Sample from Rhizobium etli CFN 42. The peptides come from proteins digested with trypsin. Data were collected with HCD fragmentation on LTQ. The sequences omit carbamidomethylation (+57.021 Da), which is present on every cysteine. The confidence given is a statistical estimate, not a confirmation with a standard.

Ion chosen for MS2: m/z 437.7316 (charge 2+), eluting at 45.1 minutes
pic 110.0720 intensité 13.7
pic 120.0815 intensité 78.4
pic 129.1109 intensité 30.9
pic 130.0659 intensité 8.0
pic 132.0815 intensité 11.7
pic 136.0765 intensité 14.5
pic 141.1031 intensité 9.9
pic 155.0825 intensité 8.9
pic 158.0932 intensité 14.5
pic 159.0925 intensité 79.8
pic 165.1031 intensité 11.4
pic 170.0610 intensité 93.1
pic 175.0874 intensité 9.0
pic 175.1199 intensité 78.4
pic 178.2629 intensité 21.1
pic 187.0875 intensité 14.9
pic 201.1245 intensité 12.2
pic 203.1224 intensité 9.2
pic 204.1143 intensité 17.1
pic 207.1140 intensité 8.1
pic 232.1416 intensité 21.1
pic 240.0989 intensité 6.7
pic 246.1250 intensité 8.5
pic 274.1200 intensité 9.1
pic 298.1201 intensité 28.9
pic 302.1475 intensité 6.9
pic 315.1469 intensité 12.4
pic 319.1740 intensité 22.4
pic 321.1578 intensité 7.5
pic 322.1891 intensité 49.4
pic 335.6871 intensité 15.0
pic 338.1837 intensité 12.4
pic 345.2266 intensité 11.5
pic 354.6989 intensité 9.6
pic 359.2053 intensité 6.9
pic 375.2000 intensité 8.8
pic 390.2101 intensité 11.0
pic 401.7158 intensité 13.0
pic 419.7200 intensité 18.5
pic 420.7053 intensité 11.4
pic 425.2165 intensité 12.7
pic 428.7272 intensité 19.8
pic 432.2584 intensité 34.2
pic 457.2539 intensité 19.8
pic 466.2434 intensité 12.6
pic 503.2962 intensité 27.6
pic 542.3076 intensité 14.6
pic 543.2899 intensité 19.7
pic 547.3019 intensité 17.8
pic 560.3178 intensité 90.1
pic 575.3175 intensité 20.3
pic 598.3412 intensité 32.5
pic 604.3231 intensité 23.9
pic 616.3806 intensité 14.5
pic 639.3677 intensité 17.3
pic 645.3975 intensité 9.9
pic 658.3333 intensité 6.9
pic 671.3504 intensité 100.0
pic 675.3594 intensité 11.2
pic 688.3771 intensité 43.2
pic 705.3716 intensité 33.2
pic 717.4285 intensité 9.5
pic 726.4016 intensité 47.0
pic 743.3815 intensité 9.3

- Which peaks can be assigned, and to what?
  671.3504 y6-NH3 | 560.3178 y5 | 159.0925 immonium W | 175.1199 y1 | 688.3771 y6 | 432.2584 y4 | 298.1201 b2-NH3 | 319.1740 y3 | 232.1416 y2 | 428.7272 prec-H2O++ | 543.2899 y5-NH3 | 335.6871 y6-H2O++ | 542.3076 y5-H2O | 158.0932 y1-NH3 | 315.1469 b2 | 201.1245 int(LS) | 302.1475 y3-NH3

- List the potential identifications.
  WQQLSGR [secure, 99%]

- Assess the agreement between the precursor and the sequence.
  The mass error is +3.4 ppm, as the calculated m/z is 437.7301.